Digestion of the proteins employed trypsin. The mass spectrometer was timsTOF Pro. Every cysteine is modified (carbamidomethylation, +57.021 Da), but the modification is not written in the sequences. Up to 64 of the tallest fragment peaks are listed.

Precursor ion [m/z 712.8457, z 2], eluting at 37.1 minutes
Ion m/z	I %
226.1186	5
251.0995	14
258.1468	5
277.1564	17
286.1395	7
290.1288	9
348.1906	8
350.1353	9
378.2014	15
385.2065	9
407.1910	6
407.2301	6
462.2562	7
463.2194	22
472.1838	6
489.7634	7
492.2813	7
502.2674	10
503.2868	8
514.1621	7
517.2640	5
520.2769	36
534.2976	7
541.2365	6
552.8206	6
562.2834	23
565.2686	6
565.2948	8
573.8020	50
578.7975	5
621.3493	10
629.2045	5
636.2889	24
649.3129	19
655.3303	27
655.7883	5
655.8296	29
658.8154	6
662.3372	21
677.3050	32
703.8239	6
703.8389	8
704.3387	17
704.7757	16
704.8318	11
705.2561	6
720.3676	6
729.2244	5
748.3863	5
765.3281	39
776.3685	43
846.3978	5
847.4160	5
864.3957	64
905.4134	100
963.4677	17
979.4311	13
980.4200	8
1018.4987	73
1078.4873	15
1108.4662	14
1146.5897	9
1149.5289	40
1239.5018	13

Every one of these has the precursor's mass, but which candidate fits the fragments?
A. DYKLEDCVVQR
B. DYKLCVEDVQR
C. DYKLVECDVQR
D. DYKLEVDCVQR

DYKLEVDCVQR, choice D. Series b and y, matched ions: 9 for A, 8 for B, 10 for C and 12 for D.

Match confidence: 99%
Marked peaks:
251.0995,a2
407.1910,b3
492.2813,a4
502.2674,b4-H2O
520.2769,b4
562.2834,y4
565.2948,y9-NH3++
573.8020,y9++
649.3129,b5
655.3303,y10++
655.8296,y10++ M+1
677.3050,y5
703.8389,precursor-H2O++
704.3387,precursor-NH3++
748.3863,b6
776.3685,y6
846.3978,b7-NH3
905.4134,y7
1018.4987,y8
1146.5897,y9